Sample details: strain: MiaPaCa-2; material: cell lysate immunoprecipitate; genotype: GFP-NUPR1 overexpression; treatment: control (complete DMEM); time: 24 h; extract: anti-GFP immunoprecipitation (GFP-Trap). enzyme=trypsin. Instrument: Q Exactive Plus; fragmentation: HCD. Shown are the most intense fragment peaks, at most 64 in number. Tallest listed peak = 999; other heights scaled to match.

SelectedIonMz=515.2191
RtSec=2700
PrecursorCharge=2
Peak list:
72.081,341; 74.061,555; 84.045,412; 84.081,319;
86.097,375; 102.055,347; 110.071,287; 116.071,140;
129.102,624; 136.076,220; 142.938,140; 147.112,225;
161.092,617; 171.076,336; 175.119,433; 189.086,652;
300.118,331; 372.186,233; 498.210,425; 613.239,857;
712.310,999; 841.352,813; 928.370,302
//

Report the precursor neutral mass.
1028.424 Da, where the mass equals 2 times (m/z − 1.00728).

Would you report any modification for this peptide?
Yes, list deamidation on N5 and carbamidomethylation on C6.

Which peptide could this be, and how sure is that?
TSEVN[+0.9840]C[+57.0215]YR
Confidence: secure, 99%

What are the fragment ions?
- 175.12: y1
- 498.21: y3
- 613.24: y4
- 712.31: y5
- 841.35: y6
- 928.37: y7
- 189.09: b2
- 171.08: b2-H2O
- 300.12: b3-H2O
- 74.06: a1
- 161.09: a2
- 72.08: imm(V)
- 84.05: imm(E-H2O)
- 102.06: imm(E)
- 136.08: imm(Y)

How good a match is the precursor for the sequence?
Since the calculated m/z is 515.2189, the error works out to +0.3 ppm.

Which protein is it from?
CCHC-type zinc finger nucleic acid binding protein (CNBP, P62633), residues 153 to 160.

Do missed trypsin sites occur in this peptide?
No missed cleavages.